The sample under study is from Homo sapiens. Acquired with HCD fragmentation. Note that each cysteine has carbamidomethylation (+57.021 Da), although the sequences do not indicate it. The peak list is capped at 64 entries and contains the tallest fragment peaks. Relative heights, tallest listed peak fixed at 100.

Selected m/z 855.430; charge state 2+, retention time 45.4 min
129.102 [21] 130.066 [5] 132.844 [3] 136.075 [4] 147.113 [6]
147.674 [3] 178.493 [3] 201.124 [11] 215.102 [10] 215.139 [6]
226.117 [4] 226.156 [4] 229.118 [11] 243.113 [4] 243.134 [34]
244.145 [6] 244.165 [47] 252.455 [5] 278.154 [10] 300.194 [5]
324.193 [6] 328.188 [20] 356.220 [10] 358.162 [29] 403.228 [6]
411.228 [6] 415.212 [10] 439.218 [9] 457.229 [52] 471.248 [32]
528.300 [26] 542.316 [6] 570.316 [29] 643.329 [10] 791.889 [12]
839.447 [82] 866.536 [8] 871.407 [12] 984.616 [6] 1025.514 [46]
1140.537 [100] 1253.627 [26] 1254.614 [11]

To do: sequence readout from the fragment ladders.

For the precursor at m/z 855.430 in charge state 2+, the neutral mass is 1708.845 Da.

For the y series, read from the C-terminus and start from water plus a proton (19.018):
y1 147.113: +128.095 = K
y2 278.154: +131.041 = M
y3 415.212: +137.058 = H
y4 528.300: +113.088 = L/I
y5 643.329: +115.029 = D
y7 839.447: +196.118 = a gap consistent with P + V
y? 1025.514: +186.067 = a gap consistent with W, or A + D, or E + G
y? 1140.537: +115.023 = possibly D
y? 1253.627: +113.090 = L/I
From the final y ion to the whole peptide (MH+): 456.23 = residues not identified by this step

b ladder from the N-terminus, baseline proton = 1.007:
b2 215.102: +214.095 = a gap consistent with D + V
b3 328.188: +113.086 = L/I
b4 457.229: +129.041 = E
b5 570.316: +113.087 = L/I
b? 871.407: +301.091 = a gap consistent with D + W

These singly charged ions give only part of the sequence: [214.095]LEL[115.023][186.067][196.118]DLHMK. L stands for leucine or isoleucine, which have the same mass.

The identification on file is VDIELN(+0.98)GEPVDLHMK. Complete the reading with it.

- VD: calculated 214.095, observed 214.095
- N(+0.98): calculated 115.027, observed 115.023
- GE: calculated 186.064, observed 186.067
- PV: calculated 196.121, observed 196.118
The peptide's calculated mass is 1708.834 Da.

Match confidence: probable
Assigned peaks: 147.113 is y1, 278.154 is y2, 415.212 is y3, 528.300 is y4, 643.329 is y5, 839.447 is y7, 1025.514 is y9, 1140.537 is y10, 1253.627 is y11, 215.102 is b2, 328.188 is b3, 457.229 is b4, 570.316 is b5, 871.407 is b8, 129.102 is y1-H2O, 411.228 is y7-H2O²⁺, 439.218 is b4-H2O, 300.194 is a3, 542.316 is a5, 201.124 is internal DI-CO, 215.139 is internal IE-CO, 229.118 is internal DI, 243.134 is internal IE, 356.220 is internal IEL, 358.162 is internal DIE, 471.248 is internal DIEL